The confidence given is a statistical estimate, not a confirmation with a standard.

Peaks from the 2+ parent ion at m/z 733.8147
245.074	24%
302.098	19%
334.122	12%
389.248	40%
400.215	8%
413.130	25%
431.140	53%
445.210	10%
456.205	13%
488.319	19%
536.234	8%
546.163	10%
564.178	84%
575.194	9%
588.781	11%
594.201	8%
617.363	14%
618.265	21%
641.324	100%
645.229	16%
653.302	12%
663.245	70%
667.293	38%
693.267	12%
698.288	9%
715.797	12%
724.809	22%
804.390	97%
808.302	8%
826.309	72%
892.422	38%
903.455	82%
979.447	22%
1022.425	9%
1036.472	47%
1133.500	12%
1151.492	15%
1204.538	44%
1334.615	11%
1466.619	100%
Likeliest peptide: ADEDGSC(+57.02)DEVTLR
Assignment confidence: fairly confident, 90%
Close rivals: n/a
PTMs: carbamidomethylation on C7; Chemical formula: C56H91N17O27S; Theoretical neutral mass: 1465.5991 Da; Mass error: +10.7 ppm; Protein: Methyltransferase (CCNA_02002, A0A0H3CAV7); Protein positions: 7-19; Neutral mass: 1465.615 Da
Peak assignments: 389.25 y3 | 488.32 y4 | 617.36 y5 | 892.42 y7 | 979.45 y8 | 1036.47 y9 | 1151.49 y10 | 698.29 y12^2 | 431.14 b4 | 575.19 b6 | 1133.50 y10-18 | 413.13 b4-18 | 724.81 parent-18^2 | 302.10 EDG internal
Probably co-isolated: GKDSGPVYVNDAED, charge 2, m/z 733.32; its peaks: 334.12 y3 | 641.32 b7 | 804.39 b8 | 903.46 b9

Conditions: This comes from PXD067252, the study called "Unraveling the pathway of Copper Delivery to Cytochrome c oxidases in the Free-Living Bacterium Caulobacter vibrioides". Derived from Caulobacter vibrioides NA1000. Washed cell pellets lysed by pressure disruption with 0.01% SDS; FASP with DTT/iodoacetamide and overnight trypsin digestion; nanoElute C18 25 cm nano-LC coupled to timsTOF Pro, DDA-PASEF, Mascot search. Conditions of this sample: strain: NA1000; material: whole cells. The peptides come from proteins digested with trypsin. MS instrument: timsTOF Pro.